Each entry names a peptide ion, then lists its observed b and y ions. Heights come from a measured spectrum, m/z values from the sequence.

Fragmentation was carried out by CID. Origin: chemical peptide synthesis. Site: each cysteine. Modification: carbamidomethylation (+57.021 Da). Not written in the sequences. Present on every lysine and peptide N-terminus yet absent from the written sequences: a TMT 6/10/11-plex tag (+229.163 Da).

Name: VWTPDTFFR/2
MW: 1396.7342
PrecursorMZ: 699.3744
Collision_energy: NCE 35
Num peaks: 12
329.2386 20 b1
469.2558 1 y3
515.3179 12 b2
570.3035 100 y4
616.3656 21 b3
782.3832 14 y6
828.4453 78 b5
883.4308 11 y7
929.4930 6 b6
1069.5101 38 y8
1076.5614 9 b7
1223.6299 6 b8

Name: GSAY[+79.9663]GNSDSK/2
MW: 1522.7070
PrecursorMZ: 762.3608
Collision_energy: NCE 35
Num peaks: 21
287.1917 6 b1
374.2237 6 b2
376.2757 16 y1
418.7192 1 y6^2
445.2608 9 b3
463.3078 96 y2
540.2340 2 y7^2
578.3347 7 y3
619.2686 4 y9^2
665.3668 12 y4
688.2905 11 b4
745.3120 100 b5
779.4097 4 y5
836.4312 10 y6
859.3549 8 b6
946.3869 3 b7
1061.4138 77 b8
1079.4608 6 y7
1148.4459 4 b9
1150.4979 5 y8
1237.5299 4 y9

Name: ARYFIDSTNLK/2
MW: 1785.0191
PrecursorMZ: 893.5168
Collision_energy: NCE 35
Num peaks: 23
376.2757 12 y1
457.3084 4 b2
489.3598 5 y2
498.2792 1 b6^2
592.3191 1 b8^2
603.4027 5 y3
620.3718 1 b3
649.3406 2 b9^2
704.4504 5 y4
705.8826 3 b10^2
743.4168 1 y10^2
767.4402 2 b4
791.4824 96 y5
880.5242 5 b5
906.5094 5 y6
995.5512 100 b6
1019.5934 3 y7
1082.5833 2 b7
1166.6619 3 y8
1183.6309 1 b8
1297.6738 4 b9
1329.7252 6 y9
1410.7579 5 b10

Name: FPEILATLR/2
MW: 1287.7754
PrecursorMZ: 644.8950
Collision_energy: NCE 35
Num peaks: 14
230.6475 25 y4^2
377.2386 36 b1
456.7793 1 y8^2
460.2878 2 y4
573.3719 3 y5
603.3340 12 b3
686.4559 15 y6
716.4180 15 b4
815.4985 2 y7
829.5021 10 b5
900.5392 10 b6
912.5513 100 y8
1001.5869 9 b7
1114.6710 4 b8

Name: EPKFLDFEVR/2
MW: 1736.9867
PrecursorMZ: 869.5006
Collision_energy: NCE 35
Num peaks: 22
274.1874 23 y2
359.2128 13 b1
403.2299 1 y3
537.3416 1 b5^2
550.2984 76 y4
594.8551 18 b6^2
641.8715 1 y8^2
665.3253 5 y5
668.3893 3 b7^2
690.3979 100 y9^2
732.9106 20 b8^2
778.4094 3 y6
782.4448 17 b9^2
813.5234 6 b3
925.4778 3 y7
960.5919 5 b4
1073.6759 4 b5
1188.7029 90 b6
1335.7712 3 b7
1379.7885 28 y9
1464.8138 25 b8
1563.8823 9 b9

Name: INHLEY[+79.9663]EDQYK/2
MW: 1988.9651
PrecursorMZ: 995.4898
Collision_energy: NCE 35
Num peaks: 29
343.2543 16 b1
376.2757 53 y1
456.2372 1 y5^2
457.2972 14 b2
539.3391 17 y2
540.2598 4 b6^2
594.3561 34 b3
604.7811 5 b7^2
662.2946 1 b8^2
667.3976 100 y3
698.8154 5 y8^2
707.4402 33 b4
726.3239 4 b9^2
767.3448 9 y9^2
782.4246 15 y4
807.8556 9 b10^2
824.3663 23 y10^2
836.4828 28 b5
911.4672 22 y5
1079.5125 6 b6
1154.4968 18 y6
1208.5551 11 b7
1283.5394 17 y7
1323.5819 77 b8
1396.6235 21 y8
1451.6405 13 b9
1533.6824 18 y9
1614.7039 17 b10
1647.7253 11 y10

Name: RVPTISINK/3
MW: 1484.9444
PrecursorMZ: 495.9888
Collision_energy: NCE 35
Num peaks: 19
193.6393 8 b1^2
302.2050 5 y3^2
342.2237 29 b4^2
376.2757 82 y1
386.2713 11 b1
398.7657 24 b5^2
402.2631 3 y5^2
442.2818 100 b6^2
485.3397 39 b2
555.8453 63 b8^2
582.3925 16 b3
603.4027 45 y3
683.4402 5 b4
690.4348 68 y4
796.5242 13 b5
803.5188 13 y5
883.5563 16 b6
996.6403 5 b7
1001.6193 5 y7

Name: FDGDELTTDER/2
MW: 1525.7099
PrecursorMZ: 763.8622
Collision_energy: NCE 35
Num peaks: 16
304.1616 57 y2
377.2386 5 b1
492.2656 30 b2
621.2839 3 y5
664.3140 34 b4
734.3679 9 y6
793.3566 11 b5
863.4105 28 y7
906.4406 9 b6
978.4374 2 y8
1007.4883 4 b7
1035.4589 30 y9
1108.5360 2 b8
1150.4858 7 y10
1223.5630 100 b9
1352.6055 8 b10

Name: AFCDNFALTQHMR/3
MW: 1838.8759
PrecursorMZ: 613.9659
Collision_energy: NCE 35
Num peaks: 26
175.1190 6 y1
222.1128 2 y3^2
301.2073 9 b1
306.1594 17 y2
336.6660 9 y5^2
393.2080 17 y6^2
428.7265 23 y7^2
443.2184 34 y3
448.2757 23 b2
502.2607 15 y8^2
559.2822 21 y9^2
571.2769 77 y4
672.3246 100 y5
696.8110 6 y11^2
723.3333 32 b4
767.8691 38 b11^2
770.3452 6 y12^2
785.4087 89 y6
833.3894 43 b12^2
837.3763 87 b5
856.4458 66 y7
984.4446 17 b6
1003.5142 6 y8
1055.4818 28 b7
1168.5658 6 b8
1269.6135 2 b9